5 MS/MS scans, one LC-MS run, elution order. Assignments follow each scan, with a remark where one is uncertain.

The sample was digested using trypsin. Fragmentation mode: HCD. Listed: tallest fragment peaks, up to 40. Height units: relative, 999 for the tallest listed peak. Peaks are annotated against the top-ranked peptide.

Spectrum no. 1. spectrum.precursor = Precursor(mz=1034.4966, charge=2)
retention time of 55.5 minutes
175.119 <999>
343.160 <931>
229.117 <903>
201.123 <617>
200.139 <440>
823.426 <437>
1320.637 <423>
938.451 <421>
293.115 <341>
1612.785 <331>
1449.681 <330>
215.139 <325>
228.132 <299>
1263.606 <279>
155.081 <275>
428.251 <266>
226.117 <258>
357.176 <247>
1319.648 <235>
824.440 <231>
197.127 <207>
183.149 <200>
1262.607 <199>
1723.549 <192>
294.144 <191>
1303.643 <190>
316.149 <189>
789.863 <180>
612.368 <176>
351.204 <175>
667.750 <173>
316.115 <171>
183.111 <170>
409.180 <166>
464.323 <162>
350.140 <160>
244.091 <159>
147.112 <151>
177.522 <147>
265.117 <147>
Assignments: 175.119 is y1 +R; 823.426 is y7; 938.451 is y8 +D; 1263.606 is y11 +PLD; 1320.637 is y12 +G; 1449.681 is y13 +E; 229.117 is b2 +VE; 343.160 is b3 +N; 201.123 is a2; 155.081 is internal GP; 200.139 is internal NL-CO; 228.132 is internal NL; 244.091 is internal EN; 357.176 is internal ENL
First choice: VENLYEGPLDDQ(deam)YATAIR - likely, 80%

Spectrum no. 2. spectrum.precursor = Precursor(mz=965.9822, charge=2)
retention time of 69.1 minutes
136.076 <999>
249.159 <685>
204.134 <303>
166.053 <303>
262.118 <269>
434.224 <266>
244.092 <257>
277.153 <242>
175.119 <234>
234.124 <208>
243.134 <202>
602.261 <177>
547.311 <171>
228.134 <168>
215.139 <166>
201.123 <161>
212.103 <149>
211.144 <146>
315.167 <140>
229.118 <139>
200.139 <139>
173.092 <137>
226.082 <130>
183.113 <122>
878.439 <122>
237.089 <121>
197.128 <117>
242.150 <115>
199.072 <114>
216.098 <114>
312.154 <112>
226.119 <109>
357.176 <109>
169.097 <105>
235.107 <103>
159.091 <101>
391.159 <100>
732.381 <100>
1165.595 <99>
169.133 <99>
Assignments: 204.134 is y2 +GK; 434.224 is y4 +TE; 547.311 is y5 +L; 732.381 is y7 +NA; 1165.595 is y11; 277.153 is b2 +YL; 315.167 is y3-H2O; 249.159 is a2; 357.176 is internal LEN; 391.159 is internal ENF; 136.076 is Imm-Y
First choice: YLENFVQASFNALTEGK - very likely, 85%
Monoisotopic mass: 1929.9472 Da
Intensity explained: 42%
Cleavages seen: 6 of 16
Termini: one end was not made by the enzyme

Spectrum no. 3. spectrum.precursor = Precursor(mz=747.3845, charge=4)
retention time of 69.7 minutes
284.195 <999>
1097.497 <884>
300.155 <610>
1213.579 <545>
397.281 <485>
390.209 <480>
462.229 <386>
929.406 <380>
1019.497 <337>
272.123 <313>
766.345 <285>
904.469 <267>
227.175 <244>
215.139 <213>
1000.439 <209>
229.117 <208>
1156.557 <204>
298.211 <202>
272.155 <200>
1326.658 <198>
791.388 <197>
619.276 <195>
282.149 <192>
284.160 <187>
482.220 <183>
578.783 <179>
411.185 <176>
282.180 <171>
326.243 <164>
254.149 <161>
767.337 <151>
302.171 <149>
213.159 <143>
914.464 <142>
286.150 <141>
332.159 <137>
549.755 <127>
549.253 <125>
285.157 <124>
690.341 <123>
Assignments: 390.209 is y3 +SQR; 619.276 is y5 +ND; 766.345 is y6 +F; 929.406 is y7 +Y; 1000.439 is y8 +A; 1097.497 is y9 +P; 549.253 is y9^2; 286.150 is y2-NH3; 215.139 is a2; 285.157 is internal NAV; 332.159 is internal PAY; 549.755 is y9^2+i
First choice: EIAEKFLGSTVENAVVTVPAYFNDSQR isolated at M+2 - toss-up, 60%

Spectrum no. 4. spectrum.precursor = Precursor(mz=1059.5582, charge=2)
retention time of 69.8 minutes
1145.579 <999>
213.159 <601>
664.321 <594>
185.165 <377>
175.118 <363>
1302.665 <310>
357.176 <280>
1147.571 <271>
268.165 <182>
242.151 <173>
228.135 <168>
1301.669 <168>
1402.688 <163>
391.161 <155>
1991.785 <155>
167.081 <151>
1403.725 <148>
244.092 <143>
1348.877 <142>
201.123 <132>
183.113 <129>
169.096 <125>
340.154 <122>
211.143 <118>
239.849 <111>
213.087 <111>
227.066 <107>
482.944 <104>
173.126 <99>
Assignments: 175.118 is y1 +R; 664.321 is y5; 1145.579 is y10; 1301.669 is y12 +GV; 213.159 is b2 +VL; 185.165 is a2; 169.096 is internal PA; 242.151 is internal LQ; 244.092 is internal QD; 268.165 is internal VPA; 357.176 is internal LQD; 391.161 is internal QDF
First choice: VLLQDFTGVPAVVDLAC(pam)MR - long shot, 35%

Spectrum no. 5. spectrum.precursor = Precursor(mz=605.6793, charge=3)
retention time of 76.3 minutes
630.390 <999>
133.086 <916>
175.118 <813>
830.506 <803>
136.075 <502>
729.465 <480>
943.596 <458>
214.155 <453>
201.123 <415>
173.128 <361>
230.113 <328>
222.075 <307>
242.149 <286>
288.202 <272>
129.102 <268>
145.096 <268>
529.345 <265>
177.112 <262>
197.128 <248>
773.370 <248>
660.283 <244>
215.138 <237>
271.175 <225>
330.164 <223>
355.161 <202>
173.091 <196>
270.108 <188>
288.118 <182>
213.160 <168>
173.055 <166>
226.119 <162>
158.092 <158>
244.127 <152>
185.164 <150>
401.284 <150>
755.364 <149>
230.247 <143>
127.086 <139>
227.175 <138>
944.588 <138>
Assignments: 175.118 is y1 +R; 288.202 is y2 +L; 401.284 is y3 +I; 529.345 is y4 +Q; 630.390 is y5 +T; 729.465 is y6 +V; 830.506 is y7 +T; 943.596 is y8 +L; 173.055 is b2 +(fo)-SG; 660.283 is b7; 773.370 is b8 +L; 158.092 is y1-NH3; 271.175 is y2-NH3; 355.161 is b4-H2O; 755.364 is b8-H2O; 244.127 is a3; 145.096 is internal TA-CO; 173.091 is internal TA; 173.128 is internal VT-CO; 185.164 is internal LV-CO; 197.128 is internal LT-H2O; 201.123 is internal VT; 213.160 is internal LV; 214.155 is internal QI-CO; 215.138 is internal LT; 227.175 is internal IL; 230.113 is internal TQ; 242.149 is internal QI; 270.108 is internal ATD-H2O; 288.118 is internal ATD; 330.164 is internal TDL
First choice: (fo)-SGVTATDLVLTVTQILR - toss-up, 60%; alternatively SGVT(fo)ATDLVLTVTQILR - long shot, 10%; alternatively S(fo)GVTATDLVLTVTQILR - long shot, 5%
Positional isomers that this scan does not fully resolve.